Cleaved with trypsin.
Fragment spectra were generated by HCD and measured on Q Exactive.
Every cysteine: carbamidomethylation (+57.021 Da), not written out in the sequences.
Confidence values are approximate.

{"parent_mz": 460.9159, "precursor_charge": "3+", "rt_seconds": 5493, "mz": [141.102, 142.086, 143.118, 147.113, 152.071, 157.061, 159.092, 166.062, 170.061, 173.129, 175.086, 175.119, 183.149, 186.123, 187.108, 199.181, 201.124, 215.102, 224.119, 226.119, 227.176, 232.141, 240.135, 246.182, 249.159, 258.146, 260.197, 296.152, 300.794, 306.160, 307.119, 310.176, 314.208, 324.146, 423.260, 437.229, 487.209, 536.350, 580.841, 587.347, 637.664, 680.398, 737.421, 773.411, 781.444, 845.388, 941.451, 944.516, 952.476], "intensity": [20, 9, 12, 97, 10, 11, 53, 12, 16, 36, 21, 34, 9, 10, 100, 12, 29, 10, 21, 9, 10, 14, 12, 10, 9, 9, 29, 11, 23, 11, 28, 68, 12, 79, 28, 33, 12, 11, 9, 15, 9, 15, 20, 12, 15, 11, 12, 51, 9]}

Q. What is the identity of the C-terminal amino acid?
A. It is lysine (K).

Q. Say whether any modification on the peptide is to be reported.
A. No, none.

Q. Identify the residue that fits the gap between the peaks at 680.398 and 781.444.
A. For a gap of 101.046, the match is threonine (T), with residue mass 101.048.

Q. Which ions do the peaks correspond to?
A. 147.11 y1, 159.09 imm. W, 240.14 int GSL-H2O, 258.15 int GSL, 310.18 y2, 314.21 int SLL, 423.26 y3, 437.23 b3, 487.21 int WHY, 680.40 y6, 781.44 y7, 845.39 b7, 944.52 y8

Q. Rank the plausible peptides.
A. {"IWHYTGSLLYK": "99%"}

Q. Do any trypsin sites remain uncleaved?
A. No missed sites.

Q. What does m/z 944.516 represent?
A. That's y8 at m/z 944.516, in other words the last 8 residues (YTGSLLYK), charge 1+.